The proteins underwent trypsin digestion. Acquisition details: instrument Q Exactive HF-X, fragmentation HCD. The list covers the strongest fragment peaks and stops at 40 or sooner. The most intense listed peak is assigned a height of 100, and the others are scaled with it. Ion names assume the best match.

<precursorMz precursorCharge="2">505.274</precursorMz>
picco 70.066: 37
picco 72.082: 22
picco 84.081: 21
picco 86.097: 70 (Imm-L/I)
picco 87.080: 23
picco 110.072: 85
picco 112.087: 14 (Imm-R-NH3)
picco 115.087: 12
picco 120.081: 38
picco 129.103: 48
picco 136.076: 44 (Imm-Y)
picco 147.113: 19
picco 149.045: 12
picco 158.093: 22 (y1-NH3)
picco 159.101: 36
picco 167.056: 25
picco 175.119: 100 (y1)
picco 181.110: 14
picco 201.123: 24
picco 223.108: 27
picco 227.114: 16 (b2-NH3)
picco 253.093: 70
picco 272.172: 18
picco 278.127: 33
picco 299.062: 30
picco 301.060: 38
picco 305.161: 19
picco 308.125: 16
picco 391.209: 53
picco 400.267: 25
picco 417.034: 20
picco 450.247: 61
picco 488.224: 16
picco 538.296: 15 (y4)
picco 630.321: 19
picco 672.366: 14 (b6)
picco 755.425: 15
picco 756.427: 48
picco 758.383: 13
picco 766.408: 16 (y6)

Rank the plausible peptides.
SRDISIYR
Chance of being right: 0.99

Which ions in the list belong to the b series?
b6.

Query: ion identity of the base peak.
The peak at m/z 175.119 belongs to y1, i.e. the last residue (R), charge 1+.

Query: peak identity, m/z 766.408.
m/z 766.408 is due to y6, that is, the last 6 residues (DISIYR), charge 1+.